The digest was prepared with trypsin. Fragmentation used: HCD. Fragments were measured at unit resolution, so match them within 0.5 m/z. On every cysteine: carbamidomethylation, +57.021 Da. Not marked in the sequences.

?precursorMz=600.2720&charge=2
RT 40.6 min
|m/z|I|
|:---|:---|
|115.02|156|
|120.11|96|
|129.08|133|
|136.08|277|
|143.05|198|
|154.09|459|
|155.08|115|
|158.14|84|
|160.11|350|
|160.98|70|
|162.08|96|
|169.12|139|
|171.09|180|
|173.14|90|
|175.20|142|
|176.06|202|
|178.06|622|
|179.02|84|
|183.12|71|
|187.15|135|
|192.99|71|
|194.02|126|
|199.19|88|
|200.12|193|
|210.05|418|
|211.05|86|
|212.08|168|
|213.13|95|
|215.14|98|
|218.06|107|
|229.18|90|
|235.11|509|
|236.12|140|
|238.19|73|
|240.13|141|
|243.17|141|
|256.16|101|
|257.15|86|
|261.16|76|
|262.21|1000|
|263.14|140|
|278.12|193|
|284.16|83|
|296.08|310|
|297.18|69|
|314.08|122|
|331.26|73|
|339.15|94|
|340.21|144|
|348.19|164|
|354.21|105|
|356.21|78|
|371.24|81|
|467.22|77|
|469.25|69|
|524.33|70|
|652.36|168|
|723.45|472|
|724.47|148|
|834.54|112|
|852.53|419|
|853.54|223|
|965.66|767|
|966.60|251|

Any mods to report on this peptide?
Yes, oxidation on M2.

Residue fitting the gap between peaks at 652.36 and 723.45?
The interval measures 71.09 and matches alanine (A), residue mass 71.04.

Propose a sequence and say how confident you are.
SM[Oxidation]LEAQFDSR
Probability: 99%

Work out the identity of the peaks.
175.20 -> y1 | 262.21 -> y2 | 524.33 -> y4 | 652.36 -> y5 | 723.45 -> y6 | 852.53 -> y7 | 965.66 -> y8 | 235.11 -> b2 | 348.19 -> b3 | 158.14 -> y1-NH3 | 331.26 -> b3-NH3 | 120.11 -> immonium F | 724.47 -> y6 isotope | 853.54 -> y7 isotope | 966.60 -> y8 isotope

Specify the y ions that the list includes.
y1, y2, y4, y5, y6, y7 and y8.

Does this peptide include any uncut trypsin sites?
The peptide contains none.

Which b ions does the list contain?
b2 and b3.

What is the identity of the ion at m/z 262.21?
Identity of m/z 262.21: y2 - the last 2 residues (SR), charge 1+.